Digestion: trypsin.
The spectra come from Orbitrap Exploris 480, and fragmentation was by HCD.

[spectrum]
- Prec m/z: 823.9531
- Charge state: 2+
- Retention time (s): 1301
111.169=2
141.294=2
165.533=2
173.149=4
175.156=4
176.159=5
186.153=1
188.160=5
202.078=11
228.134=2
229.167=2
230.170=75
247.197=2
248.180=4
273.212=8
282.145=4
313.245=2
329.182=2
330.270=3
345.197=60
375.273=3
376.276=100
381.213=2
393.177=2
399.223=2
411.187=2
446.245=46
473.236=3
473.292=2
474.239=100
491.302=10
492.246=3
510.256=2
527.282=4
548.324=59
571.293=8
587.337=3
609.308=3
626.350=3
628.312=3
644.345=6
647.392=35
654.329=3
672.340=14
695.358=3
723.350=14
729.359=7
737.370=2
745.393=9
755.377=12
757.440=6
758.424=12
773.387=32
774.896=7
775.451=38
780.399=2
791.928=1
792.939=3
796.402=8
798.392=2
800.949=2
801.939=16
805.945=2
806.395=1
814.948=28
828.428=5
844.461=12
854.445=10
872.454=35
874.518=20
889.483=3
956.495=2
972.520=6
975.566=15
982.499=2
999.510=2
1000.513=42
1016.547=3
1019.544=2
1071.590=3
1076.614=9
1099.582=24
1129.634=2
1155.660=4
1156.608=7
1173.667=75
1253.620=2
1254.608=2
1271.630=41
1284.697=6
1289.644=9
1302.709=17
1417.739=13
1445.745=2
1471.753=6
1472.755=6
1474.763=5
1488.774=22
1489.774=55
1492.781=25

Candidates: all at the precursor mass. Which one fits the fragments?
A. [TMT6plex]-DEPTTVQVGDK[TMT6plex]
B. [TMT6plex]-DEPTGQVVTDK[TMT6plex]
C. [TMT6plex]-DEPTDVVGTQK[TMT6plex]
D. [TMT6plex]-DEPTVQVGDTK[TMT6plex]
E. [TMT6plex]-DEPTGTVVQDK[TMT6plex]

[TMT6plex]-DEPTTVQVGDK[TMT6plex], option A. Totals of matched b and y ions: 21 for A, 15 for B, 11 for C, 11 for D and 14 for E.

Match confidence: 99%
Ion assignments: 228.13 internal VQ | 230.17 whole tag | 329.18 internal TVQ | 345.20 b1 | 376.28 y1 | 399.22 internal PTTV | 446.25 a2 | 473.29 y2-18 | 474.24 b2 | 491.30 y2 | 527.28 internal PTTVQ | 548.32 y3 | 571.29 b3 | 587.34 y9(2+) | 626.35 internal PTTVQV | 644.35 a4 | 647.39 y4 | 654.33 b4-18 | 672.34 b4 | 745.39 a5 | 755.38 b5-18 | 757.44 y5-18 | 758.42 y5-17 | 773.39 b5 | 775.45 y5 | 814.95 prec-18(2+) | 844.46 a6 | 854.45 b6-18 | 872.45 b6 | 874.52 y6 | 972.52 a7 | 975.57 y7 | 982.50 b7-18 | 1000.51 b7 | 1071.59 a8 | 1076.61 y8 | 1099.58 b8 | 1155.66 y9-18 | 1156.61 b9 | 1173.67 y9 | 1253.62 b10-18 | 1254.61 b10-17 | 1271.63 b10 | 1284.70 y10-18 | 1302.71 y10